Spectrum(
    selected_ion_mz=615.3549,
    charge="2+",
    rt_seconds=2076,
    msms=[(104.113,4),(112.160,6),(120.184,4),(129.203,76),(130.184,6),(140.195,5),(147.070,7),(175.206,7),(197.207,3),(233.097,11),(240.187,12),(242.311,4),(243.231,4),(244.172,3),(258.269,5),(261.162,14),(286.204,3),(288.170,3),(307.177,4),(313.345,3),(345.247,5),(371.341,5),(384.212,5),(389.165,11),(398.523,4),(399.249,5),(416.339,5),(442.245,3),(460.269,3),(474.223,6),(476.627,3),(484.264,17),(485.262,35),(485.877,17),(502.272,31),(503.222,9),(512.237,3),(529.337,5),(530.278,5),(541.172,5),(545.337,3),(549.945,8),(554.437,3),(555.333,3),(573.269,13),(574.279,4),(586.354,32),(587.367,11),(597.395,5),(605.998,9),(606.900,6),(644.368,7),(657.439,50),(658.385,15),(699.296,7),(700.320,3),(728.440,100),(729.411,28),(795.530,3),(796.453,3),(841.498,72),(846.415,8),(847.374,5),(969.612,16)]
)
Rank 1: MEKLAAGLAGLR, 85%; alternatively other, 15%
Modifications: none
Chemical formula: C53H96N16O15S
Precursor neutral mass: 1228.695 Da
Stretches of unproven order: M1-E2, K3-L4, A5-G7, L8-R12
Explained peaks: 233.10 a2, 484.26 b4-H2O, 502.27 b4, 529.34 y5, 728.44 y8, 796.45 b8-H2O, 969.61 y10

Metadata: Sample details: run type: standard. The data were collected using HCD fragmentation. Origin: chemical peptide synthesis.